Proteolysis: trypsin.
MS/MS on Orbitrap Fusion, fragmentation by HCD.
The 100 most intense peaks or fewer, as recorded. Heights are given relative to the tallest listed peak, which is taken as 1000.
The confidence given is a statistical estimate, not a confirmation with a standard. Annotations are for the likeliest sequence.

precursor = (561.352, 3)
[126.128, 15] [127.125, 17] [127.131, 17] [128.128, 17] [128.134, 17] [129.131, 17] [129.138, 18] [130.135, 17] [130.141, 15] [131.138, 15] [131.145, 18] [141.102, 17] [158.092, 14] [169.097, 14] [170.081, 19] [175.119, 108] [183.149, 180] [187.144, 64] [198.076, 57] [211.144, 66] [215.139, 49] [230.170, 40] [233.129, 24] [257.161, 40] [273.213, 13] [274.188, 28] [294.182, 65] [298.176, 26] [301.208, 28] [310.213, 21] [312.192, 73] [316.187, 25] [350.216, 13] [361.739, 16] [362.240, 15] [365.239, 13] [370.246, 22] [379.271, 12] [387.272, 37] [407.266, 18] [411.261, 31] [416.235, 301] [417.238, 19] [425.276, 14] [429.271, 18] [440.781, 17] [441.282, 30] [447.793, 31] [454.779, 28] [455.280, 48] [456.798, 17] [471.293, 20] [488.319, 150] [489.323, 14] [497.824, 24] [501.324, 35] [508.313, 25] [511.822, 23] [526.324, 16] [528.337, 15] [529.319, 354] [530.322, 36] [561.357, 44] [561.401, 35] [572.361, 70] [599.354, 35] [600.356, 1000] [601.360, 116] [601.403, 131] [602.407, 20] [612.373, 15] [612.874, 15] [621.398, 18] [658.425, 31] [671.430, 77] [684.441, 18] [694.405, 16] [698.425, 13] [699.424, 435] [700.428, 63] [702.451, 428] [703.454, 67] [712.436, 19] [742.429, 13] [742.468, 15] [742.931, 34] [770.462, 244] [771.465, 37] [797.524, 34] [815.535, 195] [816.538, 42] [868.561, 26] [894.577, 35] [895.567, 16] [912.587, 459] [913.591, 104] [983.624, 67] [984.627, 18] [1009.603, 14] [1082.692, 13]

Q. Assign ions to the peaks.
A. 175.119 = y(1)+ | 274.188 = y(2)+ | 387.272 = y(3)+ | 488.319 = y(4)+ | 601.403 = y(5)+ | 702.451 = y(6)+ | 815.535 = y(7)+ | 912.587 = y(8)+ | 456.798 = y(8)++ | 983.624 = y(9)+ | 1082.692 = y(10)+ | 301.208 = b(1)+ | 416.235 = b(2)+ | 529.319 = b(3)+ | 600.356 = b(4)+ | 699.424 = b(5)+ | 770.462 = b(6)+ | 158.092 = y(1)-NH3+ | 257.161 = y(2)-NH3+ | 370.246 = y(3)-NH3+ | 471.293 = y(4)-NH3+ | 684.441 = y(6)-H2O+ | 797.524 = y(7)-H2O+ | 894.577 = y(8)-H2O+ | 895.567 = y(8)-NH3+ | 447.793 = y(8)-H2O++ | 273.213 = a(1)+ | 501.324 = a(3)+ | 572.361 = a(4)+ | 671.430 = a(5)+ | 742.468 = a(6)+ | 141.102 = internal AP-CO | 169.097 = internal AP | 183.149 = internal PL-CO | 187.144 = internal LT-CO | 211.144 = internal PL | 215.139 = internal LT | 294.182 = internal PLT-H2O | 298.176 = internal TIT-H2O | 312.192 = internal PLT | 316.187 = internal TIT | 425.276 = internal PLTI | 429.271 = internal LTIT | 526.324 = internal PLTIT | 230.170 = cleaved tag | 126.128 = tag reporter | 127.125 = tag reporter | 127.131 = tag reporter | 128.128 = tag reporter | 128.134 = tag reporter | 129.131 = tag reporter | 129.138 = tag reporter | 130.135 = tag reporter | 130.141 = tag reporter | 131.138 = tag reporter | 131.145 = tag reporter | 417.238 = b(2)+ isotope | 489.323 = y(4)+ isotope | 530.322 = b(3)+ isotope | 601.360 = b(4)+ isotope | 602.407 = y(5)+ isotope | 700.428 = b(5)+ isotope | 703.454 = y(6)+ isotope | 771.465 = b(6)+ isotope | 816.538 = y(7)+ isotope | 913.591 = y(8)+ isotope | 984.627 = y(9)+ isotope

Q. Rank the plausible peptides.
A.
#1 [+229.1629]-ADIAVAPLTITLVR [firm]

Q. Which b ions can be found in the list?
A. b1, b2, b3, b4, b5 and b6.

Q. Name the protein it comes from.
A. Glutamate receptor 3 (Gria3, P19492), residues 496 to 509.

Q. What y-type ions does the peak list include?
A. y1, y2, y3, y4, y5, y6, y7, y8, y9 and y10.